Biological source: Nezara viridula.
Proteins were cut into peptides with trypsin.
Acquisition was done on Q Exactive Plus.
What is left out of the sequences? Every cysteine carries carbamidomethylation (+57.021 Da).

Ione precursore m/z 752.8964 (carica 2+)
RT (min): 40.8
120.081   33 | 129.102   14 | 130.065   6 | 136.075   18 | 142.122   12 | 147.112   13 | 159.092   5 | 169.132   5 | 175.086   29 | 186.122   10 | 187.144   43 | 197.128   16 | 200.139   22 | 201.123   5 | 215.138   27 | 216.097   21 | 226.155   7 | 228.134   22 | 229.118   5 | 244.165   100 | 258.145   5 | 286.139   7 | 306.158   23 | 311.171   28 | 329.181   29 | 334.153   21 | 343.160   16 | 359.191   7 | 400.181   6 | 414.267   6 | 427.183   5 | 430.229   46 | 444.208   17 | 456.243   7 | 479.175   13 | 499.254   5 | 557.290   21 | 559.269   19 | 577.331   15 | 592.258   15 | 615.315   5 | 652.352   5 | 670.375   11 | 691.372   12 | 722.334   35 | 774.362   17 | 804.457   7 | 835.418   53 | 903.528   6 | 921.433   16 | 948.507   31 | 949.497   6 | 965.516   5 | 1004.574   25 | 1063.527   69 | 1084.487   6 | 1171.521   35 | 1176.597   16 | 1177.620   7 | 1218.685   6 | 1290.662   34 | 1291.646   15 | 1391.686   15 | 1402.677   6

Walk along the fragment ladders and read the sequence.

The precursor sits at m/z 752.8964 with charge 2+, so the neutral mass is 1503.778 Da.

y series, read from the C-terminus, starting from water plus a proton (19.018):
y1 147.112: +128.094 = K
y2 244.165: +97.053 = P
y3 359.191: +115.026 = D
y4 430.229: +71.038 = A
y5 559.269: +129.040 = E
y6 722.334: +163.065 = Y
y7 835.418: +113.084 = L/I
y8 948.507: +113.089 = L/I
y9 1063.527: +115.020 = D
y11 1290.662: +227.135 = a mass that would fit A + R, or L/I + N, or Q + V
Mass difference, last y ion to MH+: 214.12 = a mass that would fit L/I + T

b series, N-terminal residue first, counted from a proton (1.007):
b2 215.138: +214.131 = a mass that would fit L/I + T
b3 329.181: +114.043 = N
b5 557.290: +228.109 = a mass that would fit D + L/I, or E + V, or M + P
b6 670.375: +113.085 = L/I

From b 329.181, y 1063.527 and the neutral mass: 113.08 = L/I

So far the sequence reads [214.131 Da]NLDLLYEADPK, with masses in place of the unread parts. I and L are not distinguished.

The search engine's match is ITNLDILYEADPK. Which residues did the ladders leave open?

214.131: IT, 214.132 by calculation
Total: 1503.782 Da calculated, 1503.778 Da from the precursor.

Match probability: 99%
Peak annotations:
y1-H2O: 129.102
immonium Y: 136.075
y1: 147.112
a2: 187.144
b2-H2O: 197.128
internal NL-CO: 200.139
internal LD-CO: 201.123
b2: 215.138
internal TN: 216.097
y2-H2O: 226.155
internal NL: 228.134
internal LD: 229.118
y2: 244.165
b3-H2O: 311.171
b3: 329.181
internal NLD: 343.160
y3: 359.191
y4: 430.229
internal TNLD: 444.208
internal NLDI: 456.243
internal YEAD: 479.175
b5: 557.290
y5: 559.269
b6: 670.375
y6: 722.334
y7: 835.418
y8: 948.507
y9: 1063.527
y11: 1290.662